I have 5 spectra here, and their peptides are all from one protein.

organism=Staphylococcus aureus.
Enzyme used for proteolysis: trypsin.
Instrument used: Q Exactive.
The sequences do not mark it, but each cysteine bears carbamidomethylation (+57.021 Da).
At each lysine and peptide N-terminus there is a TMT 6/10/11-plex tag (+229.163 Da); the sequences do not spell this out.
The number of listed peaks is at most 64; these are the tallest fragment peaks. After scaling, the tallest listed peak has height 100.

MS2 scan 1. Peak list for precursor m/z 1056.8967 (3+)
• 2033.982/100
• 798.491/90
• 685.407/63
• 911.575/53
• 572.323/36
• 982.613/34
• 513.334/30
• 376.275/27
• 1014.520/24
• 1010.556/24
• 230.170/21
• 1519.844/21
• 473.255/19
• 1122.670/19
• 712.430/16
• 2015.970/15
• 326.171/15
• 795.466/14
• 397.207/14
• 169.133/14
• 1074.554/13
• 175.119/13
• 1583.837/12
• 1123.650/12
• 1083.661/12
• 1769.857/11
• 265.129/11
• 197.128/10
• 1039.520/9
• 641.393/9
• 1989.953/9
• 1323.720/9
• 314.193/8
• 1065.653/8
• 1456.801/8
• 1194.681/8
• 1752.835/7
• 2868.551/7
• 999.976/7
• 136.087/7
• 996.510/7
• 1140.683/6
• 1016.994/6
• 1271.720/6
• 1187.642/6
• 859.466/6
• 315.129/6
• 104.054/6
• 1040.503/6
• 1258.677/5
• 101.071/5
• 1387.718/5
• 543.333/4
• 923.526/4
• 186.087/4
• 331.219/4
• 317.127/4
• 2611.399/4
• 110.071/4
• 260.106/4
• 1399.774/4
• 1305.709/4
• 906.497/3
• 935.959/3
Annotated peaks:
376.275 → y1 +K
513.334 → y2 +H
641.393 → y3 +Q
712.430 → y4 +A
859.466 → y5 +M[Oxidation]
1074.554 → y7 +SQ
1187.642 → y8 +L
1258.677 → y9 +A
1387.718 → y10 +E
1583.837 → y12 +PV
473.255 → b2 +NE
572.323 → b3 +V
685.407 → b4 +I
798.491 → b5 +I
911.575 → b6 +I
982.613 → b7 +A
1083.661 → b8 +T
1140.683 → b9 +G
1271.720 → b10 +M
1399.774 → b11 +Q
1456.801 → b12 +G
795.466 → y5-CH4SO
923.526 → y6-CH4SO
1010.556 → y7-CH4SO
1194.681 → y9-CH4SO
1323.720 → y10-CH4SO
1519.844 → y12-CH4SO
1065.653 → b8-H2O
1122.670 → b9-H2O
1123.650 → b9-NH3
169.133 → internal PV-CO
186.087 → internal QG
197.128 → internal PV
260.106 → internal MQ
315.129 → internal QGE
317.127 → internal GMQ
326.171 → internal EPV
397.207 → internal PVEA
101.071 → Q immonium
104.054 → M immonium
110.071 → H immonium
230.170 → whole tag
Match: NEVIIIATGMQGEPVEALSQM[Oxidation]AQHK, almost certain, 99%

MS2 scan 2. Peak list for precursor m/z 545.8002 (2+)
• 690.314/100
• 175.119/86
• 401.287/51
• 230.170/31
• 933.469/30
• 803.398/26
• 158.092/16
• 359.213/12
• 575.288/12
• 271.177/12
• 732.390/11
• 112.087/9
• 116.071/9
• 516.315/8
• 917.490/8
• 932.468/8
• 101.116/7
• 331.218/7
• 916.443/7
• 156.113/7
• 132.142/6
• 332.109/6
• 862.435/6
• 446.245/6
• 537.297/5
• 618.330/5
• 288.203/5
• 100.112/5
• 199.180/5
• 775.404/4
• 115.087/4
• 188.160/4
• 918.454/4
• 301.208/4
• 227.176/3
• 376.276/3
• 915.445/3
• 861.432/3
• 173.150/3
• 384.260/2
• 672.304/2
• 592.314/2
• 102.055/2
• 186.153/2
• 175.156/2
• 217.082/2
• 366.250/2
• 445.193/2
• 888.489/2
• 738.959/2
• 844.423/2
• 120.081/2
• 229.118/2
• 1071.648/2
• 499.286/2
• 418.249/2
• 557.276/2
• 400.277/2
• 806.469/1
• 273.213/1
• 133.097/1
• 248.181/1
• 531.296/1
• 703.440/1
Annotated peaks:
175.119 → y1 +R
288.203 → y2 +L
401.287 → y3 +L
516.315 → y4 +D
732.390 → y6 +SE
359.213 → b1 +E
446.245 → b2 +S
575.288 → b3 +E
690.314 → b4 +D
803.398 → b5 +L
158.092 → y1-NH3
271.177 → y2-NH3
384.260 → y3-NH3
499.286 → y4-NH3
557.276 → b3-H2O
672.304 → b4-H2O
331.218 → a1
418.249 → a2
775.404 → a5
199.180 → internal LL-CO
217.082 → internal SE
227.176 → internal LL
229.118 → internal DL
332.109 → internal SED
445.193 → internal SEDL
102.055 → E immonium
112.087 → R-NH3 immonium
230.170 → whole tag
Match: ESEDLLR, almost certain, 99%

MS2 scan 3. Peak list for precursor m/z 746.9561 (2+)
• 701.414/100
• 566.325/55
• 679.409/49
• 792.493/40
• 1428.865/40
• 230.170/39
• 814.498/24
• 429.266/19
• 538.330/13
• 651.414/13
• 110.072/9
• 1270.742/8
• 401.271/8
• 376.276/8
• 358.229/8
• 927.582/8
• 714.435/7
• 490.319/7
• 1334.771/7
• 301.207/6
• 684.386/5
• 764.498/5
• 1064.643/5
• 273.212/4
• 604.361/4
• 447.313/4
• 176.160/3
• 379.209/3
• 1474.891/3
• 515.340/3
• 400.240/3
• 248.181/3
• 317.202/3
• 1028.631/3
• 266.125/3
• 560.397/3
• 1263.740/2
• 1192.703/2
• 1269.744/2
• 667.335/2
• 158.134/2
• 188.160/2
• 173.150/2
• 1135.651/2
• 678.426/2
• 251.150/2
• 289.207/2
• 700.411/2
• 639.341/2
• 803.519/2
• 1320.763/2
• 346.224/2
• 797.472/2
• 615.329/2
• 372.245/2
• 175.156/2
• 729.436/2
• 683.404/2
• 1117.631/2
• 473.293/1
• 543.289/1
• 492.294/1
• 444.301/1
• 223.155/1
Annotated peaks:
376.276 → y1 +K
490.319 → y2 +N
604.361 → y3 +N
701.414 → y4 +P
814.498 → y5 +I
927.582 → y6 +I
1064.643 → y7 +H
1192.703 → y9 +GA
301.207 → b1 +A
358.229 → b2 +G
429.266 → b3 +A
566.325 → b4 +H
679.409 → b5 +I
792.493 → b6 +I
1117.631 → b9 +PNN
473.293 → y2-NH3
683.404 → y4-H2O
684.386 → y4-NH3
797.472 → y5-NH3
273.212 → a1
401.271 → a3
538.330 → a4
651.414 → a5
764.498 → a6
223.155 → internal HI-CO
251.150 → internal HI
266.125 → internal GAH
379.209 → internal GAHI
110.072 → H immonium
230.170 → whole tag
Match: AGAHIIPNNK, almost certain, 99%

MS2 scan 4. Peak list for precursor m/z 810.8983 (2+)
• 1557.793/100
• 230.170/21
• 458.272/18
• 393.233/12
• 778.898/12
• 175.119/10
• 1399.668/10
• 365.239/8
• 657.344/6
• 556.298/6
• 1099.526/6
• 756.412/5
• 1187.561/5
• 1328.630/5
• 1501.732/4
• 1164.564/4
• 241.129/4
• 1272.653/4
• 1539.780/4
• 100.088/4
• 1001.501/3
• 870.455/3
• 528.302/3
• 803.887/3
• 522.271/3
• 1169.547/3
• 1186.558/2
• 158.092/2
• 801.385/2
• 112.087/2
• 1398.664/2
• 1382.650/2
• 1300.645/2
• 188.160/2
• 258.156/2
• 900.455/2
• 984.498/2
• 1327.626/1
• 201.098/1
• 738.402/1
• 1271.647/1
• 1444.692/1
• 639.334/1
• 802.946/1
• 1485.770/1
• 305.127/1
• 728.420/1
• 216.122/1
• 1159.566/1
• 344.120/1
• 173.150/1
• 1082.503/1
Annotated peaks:
175.119 → y1 +R
522.271 → y4 +SIM[Oxidation]
393.233 → b1 +Y
556.298 → b2 +Y
657.344 → b3 +T
756.412 → b4 +V
870.455 → b5 +N
984.498 → b6 +N
1099.526 → b7 +D
1186.558 → b8 +S
158.092 → y1-NH3
258.156 → y2-CH4SO
305.127 → y2-NH3
458.272 → y4-CH4SO
801.385 → y7-CH4SO
900.455 → y8-CH4SO
1001.501 → y9-CH4SO
1164.564 → y10-CH4SO
639.334 → b3-H2O
738.402 → b4-H2O
1082.503 → b7-NH3
365.239 → a1
528.302 → a2
728.420 → a4
778.898 → precursor-CH4SO²⁺
344.120 → internal NND
112.087 → R-NH3 immonium
230.170 → whole tag
Match: YYTVNNDSIM[Oxidation]R, almost certain, 99%

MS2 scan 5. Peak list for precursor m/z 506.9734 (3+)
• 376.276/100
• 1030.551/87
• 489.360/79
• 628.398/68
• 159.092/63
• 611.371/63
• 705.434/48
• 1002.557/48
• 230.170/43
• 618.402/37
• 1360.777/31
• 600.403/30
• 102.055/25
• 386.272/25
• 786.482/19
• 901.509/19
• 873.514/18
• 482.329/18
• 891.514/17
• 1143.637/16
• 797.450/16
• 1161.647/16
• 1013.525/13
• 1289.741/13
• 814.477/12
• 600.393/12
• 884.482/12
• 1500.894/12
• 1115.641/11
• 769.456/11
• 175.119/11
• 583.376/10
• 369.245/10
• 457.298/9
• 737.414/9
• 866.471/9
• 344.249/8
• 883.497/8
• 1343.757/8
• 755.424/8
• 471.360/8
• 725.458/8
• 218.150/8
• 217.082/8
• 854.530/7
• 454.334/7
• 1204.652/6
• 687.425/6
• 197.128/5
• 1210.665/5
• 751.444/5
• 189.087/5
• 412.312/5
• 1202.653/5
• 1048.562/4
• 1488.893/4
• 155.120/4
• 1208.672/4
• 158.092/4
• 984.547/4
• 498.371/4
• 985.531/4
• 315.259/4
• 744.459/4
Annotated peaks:
376.276 → y1 +K
489.360 → y2 +I
618.402 → y3 +E
705.434 → y4 +S
891.514 → y5 +W
386.272 → b1 +R
628.398 → b3 +IE
814.477 → b4 +W
901.509 → b5 +S
1030.551 → b6 +E
1143.637 → b7 +I
600.393 → y3-H2O
687.425 → y4-H2O
482.329 → b2-NH3
611.371 → b3-NH3
797.450 → b4-NH3
883.497 → b5-H2O
884.482 → b5-NH3
1013.525 → b6-NH3
471.360 → a2
600.403 → a3
786.482 → a4
873.514 → a5
1002.557 → a6
1115.641 → a7
189.087 → internal SE-CO
217.082 → internal SE
102.055 → E immonium
159.092 → W immonium
230.170 → whole tag
Match: RIEWSEIK, almost certain, 99%

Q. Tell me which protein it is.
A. Ribonuclease J 2 (rnj2, Q99UJ7).

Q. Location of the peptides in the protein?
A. YYTVNNDSIMR (121-131), NEVIIIATGMQGEPVEALSQMAQHK (294-318), AGAHIIPNNK (354-363), ESEDLLR (498-504), RIEWSEIK (522-529).

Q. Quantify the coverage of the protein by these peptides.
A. The protein has 557 residues and they cover 61 of them (11%).